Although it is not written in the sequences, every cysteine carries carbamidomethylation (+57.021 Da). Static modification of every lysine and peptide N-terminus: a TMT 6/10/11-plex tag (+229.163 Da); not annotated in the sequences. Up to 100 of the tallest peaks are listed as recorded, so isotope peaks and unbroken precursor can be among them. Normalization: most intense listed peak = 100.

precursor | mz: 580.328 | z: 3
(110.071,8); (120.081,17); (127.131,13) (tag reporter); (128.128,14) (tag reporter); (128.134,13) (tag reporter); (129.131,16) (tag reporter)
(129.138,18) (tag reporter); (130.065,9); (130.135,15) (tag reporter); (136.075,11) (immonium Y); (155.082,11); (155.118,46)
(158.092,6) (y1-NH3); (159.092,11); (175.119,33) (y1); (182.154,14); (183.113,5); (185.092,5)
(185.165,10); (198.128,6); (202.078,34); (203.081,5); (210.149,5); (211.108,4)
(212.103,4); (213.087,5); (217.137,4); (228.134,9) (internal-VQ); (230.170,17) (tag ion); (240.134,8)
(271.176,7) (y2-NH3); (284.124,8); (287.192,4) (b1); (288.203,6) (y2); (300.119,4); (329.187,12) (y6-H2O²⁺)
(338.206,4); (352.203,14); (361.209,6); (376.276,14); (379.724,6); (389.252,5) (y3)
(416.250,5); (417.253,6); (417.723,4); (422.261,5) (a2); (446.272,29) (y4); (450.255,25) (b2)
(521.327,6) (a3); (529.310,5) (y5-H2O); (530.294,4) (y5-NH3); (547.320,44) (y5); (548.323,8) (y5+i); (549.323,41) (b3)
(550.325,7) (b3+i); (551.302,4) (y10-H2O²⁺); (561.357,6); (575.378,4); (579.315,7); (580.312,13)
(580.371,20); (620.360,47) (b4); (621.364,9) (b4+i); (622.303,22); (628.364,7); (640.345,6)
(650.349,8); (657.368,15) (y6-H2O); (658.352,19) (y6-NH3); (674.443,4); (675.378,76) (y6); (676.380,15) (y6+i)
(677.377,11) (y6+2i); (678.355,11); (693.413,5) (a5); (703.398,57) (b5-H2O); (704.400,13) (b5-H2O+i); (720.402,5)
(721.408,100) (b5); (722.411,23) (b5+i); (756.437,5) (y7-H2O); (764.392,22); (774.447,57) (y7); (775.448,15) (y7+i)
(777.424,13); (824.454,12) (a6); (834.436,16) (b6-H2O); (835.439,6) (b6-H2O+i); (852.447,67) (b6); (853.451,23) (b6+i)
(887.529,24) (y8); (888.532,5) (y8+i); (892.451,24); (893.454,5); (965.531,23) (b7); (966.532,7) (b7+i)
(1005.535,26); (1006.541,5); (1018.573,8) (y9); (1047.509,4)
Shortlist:
- GYVATMLVQTGTLR: 0.99
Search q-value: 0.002 | Order taken from the database: none

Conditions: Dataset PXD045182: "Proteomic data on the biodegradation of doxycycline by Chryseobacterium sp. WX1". Source species: Chryseobacterium sp. P567. Conditions of this sample: strain: WX1; material: cells; time: 24 h; medium: doxycycline degradation medium. Proteins were cut into peptides with trypsin. Data were collected with HCD fragmentation on Orbitrap Exploris 480.